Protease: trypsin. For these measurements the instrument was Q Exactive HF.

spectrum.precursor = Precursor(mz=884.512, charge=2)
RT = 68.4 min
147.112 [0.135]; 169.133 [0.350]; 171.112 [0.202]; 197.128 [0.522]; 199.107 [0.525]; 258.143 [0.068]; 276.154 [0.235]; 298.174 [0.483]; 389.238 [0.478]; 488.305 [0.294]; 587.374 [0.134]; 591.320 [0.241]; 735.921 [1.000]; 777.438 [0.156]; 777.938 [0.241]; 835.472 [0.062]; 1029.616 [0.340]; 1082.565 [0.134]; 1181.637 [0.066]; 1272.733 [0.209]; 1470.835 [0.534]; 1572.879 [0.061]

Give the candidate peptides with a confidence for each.
VPTPTGSVTELVVVLEK 0.99

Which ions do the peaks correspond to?
y1+ = 147.11 | y2+ = 276.15 | y3+ = 389.24 | y4+ = 488.31 | y5+ = 587.37 | y9+ = 1029.62 | y12+ = 1272.73 | y14+ = 1470.84 | y14++ = 735.92 | b2+ = 197.13 | b3+ = 298.17 | b11+ = 1082.57 | b12+ = 1181.64 | y2-H2O+ = 258.14 | y15-H2O++ = 777.44 | y15-NH3++ = 777.94 | a2+ = 169.13 | internal PT-CO = 171.11 | internal PT = 199.11